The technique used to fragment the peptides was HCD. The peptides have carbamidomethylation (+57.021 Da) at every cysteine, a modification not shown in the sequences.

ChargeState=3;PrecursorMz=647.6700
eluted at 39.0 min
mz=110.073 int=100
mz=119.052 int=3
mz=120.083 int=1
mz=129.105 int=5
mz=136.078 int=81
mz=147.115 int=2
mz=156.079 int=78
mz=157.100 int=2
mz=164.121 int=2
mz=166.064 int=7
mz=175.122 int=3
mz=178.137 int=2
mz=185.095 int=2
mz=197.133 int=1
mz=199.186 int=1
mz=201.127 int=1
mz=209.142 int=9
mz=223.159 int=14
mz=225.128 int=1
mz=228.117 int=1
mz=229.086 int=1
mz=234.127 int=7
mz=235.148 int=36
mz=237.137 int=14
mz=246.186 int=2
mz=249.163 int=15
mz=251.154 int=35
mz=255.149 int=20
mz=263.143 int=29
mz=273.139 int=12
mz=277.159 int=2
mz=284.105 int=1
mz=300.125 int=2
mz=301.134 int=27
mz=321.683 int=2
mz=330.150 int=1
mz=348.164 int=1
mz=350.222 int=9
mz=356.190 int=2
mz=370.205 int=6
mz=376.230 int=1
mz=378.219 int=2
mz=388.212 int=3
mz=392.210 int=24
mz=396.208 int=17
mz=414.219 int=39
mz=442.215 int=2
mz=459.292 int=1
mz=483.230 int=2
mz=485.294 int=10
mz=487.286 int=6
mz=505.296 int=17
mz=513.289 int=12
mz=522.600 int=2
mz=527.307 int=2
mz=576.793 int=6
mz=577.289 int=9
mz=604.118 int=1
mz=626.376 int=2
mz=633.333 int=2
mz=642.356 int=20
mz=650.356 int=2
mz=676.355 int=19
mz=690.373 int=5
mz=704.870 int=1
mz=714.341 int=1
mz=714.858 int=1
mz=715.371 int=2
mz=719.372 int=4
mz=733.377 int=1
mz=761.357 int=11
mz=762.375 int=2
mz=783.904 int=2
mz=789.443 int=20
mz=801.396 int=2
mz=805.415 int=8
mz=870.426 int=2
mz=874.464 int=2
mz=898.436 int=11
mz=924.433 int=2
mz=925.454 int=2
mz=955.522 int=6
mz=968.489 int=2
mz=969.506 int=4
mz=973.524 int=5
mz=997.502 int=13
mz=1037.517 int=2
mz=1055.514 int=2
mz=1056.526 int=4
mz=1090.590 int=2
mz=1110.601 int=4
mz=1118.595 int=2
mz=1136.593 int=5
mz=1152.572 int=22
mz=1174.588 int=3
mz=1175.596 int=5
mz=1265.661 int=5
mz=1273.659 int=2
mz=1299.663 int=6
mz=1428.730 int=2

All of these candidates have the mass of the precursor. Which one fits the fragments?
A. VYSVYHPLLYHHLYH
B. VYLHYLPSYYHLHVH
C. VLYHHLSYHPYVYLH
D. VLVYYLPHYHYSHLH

B, peptide VYLHYLPSYYHLHVH. Matched fragment ions of the b and y series: 2 for A, 22 for B, 6 for C and 1 for D.

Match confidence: very strong
Interpreted peaks:
110.073,immonium H
136.078,immonium Y
156.079,y1+
157.100,internal PS-CO
185.095,internal PS
223.159,internal LH-CO
235.148,a2+
237.137,y2-H2O+
249.163,internal YL-CO
251.154,internal LH
255.149,y2+
263.143,b2+
273.139,internal HY-CO
277.159,internal YL
301.134,internal HY
321.683,y5++
350.222,internal LHV
376.230,b3+
388.212,internal HLH
392.210,y3+
414.219,internal YLH
485.294,a4+
487.286,y4-H2O+
505.296,y4+
513.289,b4+
522.600,y12+++
527.307,internal LHYL
576.793,y9++
577.289,internal YLHY
633.333,y10++
642.356,y5+
676.355,b5+
789.443,b6+
805.415,y6+
955.522,b8-H2O+
968.489,y7+
973.524,b8+
1037.517,y8-H2O+
1055.514,y8+
1118.595,b9-H2O+
1136.593,b9+
1152.572,y9+
1265.661,y10+
1299.663,b10+
1428.730,y11+